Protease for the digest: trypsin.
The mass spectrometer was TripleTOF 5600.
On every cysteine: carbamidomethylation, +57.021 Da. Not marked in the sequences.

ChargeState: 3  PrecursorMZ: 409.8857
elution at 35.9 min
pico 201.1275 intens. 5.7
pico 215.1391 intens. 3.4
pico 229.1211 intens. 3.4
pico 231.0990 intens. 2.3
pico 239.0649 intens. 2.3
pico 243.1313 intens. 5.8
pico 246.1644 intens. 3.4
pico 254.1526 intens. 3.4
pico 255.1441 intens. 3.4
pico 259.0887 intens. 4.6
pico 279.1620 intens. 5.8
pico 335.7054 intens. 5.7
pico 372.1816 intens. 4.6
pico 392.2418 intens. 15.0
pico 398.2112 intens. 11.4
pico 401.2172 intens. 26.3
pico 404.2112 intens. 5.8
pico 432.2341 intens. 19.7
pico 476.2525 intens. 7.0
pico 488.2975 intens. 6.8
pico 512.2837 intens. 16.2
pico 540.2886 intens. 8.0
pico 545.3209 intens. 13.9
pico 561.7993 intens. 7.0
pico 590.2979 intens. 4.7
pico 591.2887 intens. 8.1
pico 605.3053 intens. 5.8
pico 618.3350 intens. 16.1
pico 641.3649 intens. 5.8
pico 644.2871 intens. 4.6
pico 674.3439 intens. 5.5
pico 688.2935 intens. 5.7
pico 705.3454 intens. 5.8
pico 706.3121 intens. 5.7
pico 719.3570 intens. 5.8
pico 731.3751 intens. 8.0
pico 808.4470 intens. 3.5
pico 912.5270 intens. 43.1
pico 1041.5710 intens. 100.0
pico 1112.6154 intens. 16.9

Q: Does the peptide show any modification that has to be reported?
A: No, nothing to report.

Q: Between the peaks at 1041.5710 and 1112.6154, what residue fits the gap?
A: They sit 71.0444 apart, and that matches alanine (A) (residue mass 71.0371).

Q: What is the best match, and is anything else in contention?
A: DAEELIRPER [probable, 90%]

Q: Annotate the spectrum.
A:
ion	m/z
y8	1041.5710
y7	912.5270
y3	401.2172
y9	1112.6154
y8-H2O++	512.2837
y6++	392.2418
y4-NH3	540.2886
y4++	279.1620
precursor-NH3+++	404.2112
y5++	335.7054

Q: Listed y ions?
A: y3, y4, y5, y6, y7, y8 and y9.

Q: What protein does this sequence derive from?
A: DNA helicase (LOC110530628, A0A8K9Y3E9), residues 46 to 55; it is shared, with other genes numbering 3.

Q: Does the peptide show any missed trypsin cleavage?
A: No missed cleavages.